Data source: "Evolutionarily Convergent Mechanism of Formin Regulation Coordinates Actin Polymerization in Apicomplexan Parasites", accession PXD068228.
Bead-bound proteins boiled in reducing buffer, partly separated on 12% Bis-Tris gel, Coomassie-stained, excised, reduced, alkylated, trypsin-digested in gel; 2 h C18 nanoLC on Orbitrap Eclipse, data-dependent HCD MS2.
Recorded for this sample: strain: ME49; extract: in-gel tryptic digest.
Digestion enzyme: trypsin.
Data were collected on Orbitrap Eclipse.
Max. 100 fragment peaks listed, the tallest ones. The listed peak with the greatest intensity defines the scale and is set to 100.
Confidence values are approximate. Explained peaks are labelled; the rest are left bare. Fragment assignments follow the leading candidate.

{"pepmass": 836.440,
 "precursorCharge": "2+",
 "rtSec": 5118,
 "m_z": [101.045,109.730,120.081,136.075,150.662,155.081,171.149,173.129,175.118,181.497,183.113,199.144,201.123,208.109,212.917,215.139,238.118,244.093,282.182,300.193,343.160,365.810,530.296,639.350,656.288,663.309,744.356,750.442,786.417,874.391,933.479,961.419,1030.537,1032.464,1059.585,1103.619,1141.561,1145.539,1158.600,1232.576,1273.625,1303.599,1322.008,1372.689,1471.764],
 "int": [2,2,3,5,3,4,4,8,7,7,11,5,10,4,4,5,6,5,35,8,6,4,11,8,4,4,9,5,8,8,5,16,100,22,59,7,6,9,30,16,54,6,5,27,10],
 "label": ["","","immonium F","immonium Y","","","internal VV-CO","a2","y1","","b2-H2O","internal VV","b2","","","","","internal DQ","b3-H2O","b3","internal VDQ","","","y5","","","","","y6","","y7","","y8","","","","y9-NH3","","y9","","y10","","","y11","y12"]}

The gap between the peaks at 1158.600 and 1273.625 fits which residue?
A residue mass of 115.027, that of aspartate (D), matches the observed gap of 115.025.

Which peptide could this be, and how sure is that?
  VTVVDQPFFVTTYR, secure, 99%

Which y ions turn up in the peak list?
y1, y5, y6, y7, y8, y9, y10, y11 and y12.